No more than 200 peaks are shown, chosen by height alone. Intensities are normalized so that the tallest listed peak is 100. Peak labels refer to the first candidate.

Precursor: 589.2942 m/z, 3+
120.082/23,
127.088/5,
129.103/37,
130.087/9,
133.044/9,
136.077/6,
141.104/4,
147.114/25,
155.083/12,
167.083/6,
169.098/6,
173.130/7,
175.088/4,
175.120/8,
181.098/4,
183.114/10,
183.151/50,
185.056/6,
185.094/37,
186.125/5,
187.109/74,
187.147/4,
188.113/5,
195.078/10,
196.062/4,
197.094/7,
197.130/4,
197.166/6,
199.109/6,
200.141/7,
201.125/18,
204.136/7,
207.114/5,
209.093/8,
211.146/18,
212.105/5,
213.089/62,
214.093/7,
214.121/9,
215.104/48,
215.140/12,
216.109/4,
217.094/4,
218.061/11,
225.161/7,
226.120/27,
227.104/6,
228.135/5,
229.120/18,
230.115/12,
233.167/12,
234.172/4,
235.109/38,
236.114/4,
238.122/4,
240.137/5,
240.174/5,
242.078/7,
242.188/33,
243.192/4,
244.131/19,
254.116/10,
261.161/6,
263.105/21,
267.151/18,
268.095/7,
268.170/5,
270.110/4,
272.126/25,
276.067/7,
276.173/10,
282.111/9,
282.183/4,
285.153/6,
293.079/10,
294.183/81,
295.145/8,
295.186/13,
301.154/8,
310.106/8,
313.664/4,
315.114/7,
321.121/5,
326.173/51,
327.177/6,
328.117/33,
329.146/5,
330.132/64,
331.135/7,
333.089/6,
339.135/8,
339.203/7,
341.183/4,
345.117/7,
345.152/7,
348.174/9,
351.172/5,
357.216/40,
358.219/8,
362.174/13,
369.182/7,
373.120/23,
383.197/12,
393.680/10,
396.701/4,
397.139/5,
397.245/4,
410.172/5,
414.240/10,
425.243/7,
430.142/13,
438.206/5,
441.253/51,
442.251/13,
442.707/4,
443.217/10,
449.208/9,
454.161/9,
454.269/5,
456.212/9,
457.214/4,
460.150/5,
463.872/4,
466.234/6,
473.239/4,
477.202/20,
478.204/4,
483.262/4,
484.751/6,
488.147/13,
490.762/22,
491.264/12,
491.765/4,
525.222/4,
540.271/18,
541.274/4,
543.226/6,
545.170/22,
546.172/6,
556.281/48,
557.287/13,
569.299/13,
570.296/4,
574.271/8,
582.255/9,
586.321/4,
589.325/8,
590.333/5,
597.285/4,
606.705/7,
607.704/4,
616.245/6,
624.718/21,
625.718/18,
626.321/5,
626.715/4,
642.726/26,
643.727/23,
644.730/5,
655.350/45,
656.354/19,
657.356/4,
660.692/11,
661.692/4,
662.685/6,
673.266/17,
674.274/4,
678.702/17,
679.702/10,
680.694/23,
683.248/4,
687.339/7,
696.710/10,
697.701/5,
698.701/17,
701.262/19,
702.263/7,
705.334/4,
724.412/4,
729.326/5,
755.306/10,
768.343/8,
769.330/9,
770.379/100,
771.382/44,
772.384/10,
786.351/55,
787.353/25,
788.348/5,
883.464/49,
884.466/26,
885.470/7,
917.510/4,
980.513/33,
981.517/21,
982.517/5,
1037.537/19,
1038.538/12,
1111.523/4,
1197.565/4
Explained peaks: 147.114: y1+, 294.183: y2+, 441.253: y3+, 556.281: y4+, 655.350: y5+, 770.379: y6+, 883.464: y7+, 980.513: y8+, 490.762: y8++, 1037.537: y9+, 1197.565: y10+, 705.334: y12++, 242.188: b2+, 357.216: b3+, 454.269: b4+, 569.299: b5+, 285.153: b5++, 729.326: b6+, 786.351: b7+, 393.680: b7++, 1111.523: b10+, 129.103: y1-H2O+, 130.087: y1-NH3+, 276.173: y2-H2O+, 225.161: b2-NH3+, 339.203: b3-H2O+, 768.343: b7-H2O+, 769.330: b7-NH3+, 597.285: b11-NH3++, 268.170: int(GPL), 315.114: int(C[Carbamidomethyl]GP), 326.173: int(PLD), 328.117: int(DPD), 330.132: int(DVD), 333.089: int(DC[Carbamidomethyl]G), 341.183: int(KDP), 362.174: int(VDF), 373.120: int(PDC[Carbamidomethyl]), 383.197: int(GPLD), 410.172: int(DFF), 425.243: int(PLDV), 430.142: int(PDC[Carbamidomethyl]G), 443.217: int(LDVD), 456.212: int(KDPD), 477.202: int(DVDF), 488.147: int(DPDC[Carbamidomethyl]), 540.271: int(PLDVD), 687.339: int(PLDVDF), 120.082: F immonium, 133.044: C(cam) immonium, 243.192: b2+ 13C, 295.186: y2+ 13C, 327.177: int(PLD) 13C, 331.135: int(DVD) 13C, 358.219: b3+ 13C, 457.214: int(KDPD) 13C, 478.204: int(DVDF) 13C, 491.264: y8++ 13C, 491.765: y8++ 13C2, 541.274: int(PLDVD) 13C, 557.287: y4+ 13C, 656.354: y5+ 13C, 657.356: y5+ 13C2, 771.382: y6+ 13C, 772.384: y6+ 13C2, 787.353: b7+ 13C, 884.466: y7+ 13C, 885.470: y7+ 13C2, 981.517: y8+ 13C, 982.517: y8+ 13C2, 1038.538: y9+ 13C
Leading candidate: LKDPDC[Carbamidomethyl]GPLDVDFFK
Estimated probability: 0.99
Mods: carbamidomethylation on C6 | Molecular formula: C80H120N18O25S | Calculated mass: 1764.8393 Da | Share of listed intensity explained: 50% | From protein: Calpain, invertebrate (MGAL_10B085742, A0A8B6BV54) | Position in protein: 340-354 | Organism: Mytilus galloprovincialis | Observed mass: 1764.861 Da | Residues whose order the peaks leave open: L1-K2

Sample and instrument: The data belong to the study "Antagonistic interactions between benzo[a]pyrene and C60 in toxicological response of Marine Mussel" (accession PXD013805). Sample: Mytilus galloprovincialis. Experimental condition: material: digestive gland. Cleaved with trypsin. Acquisition was done on LTQ Orbitrap Velos.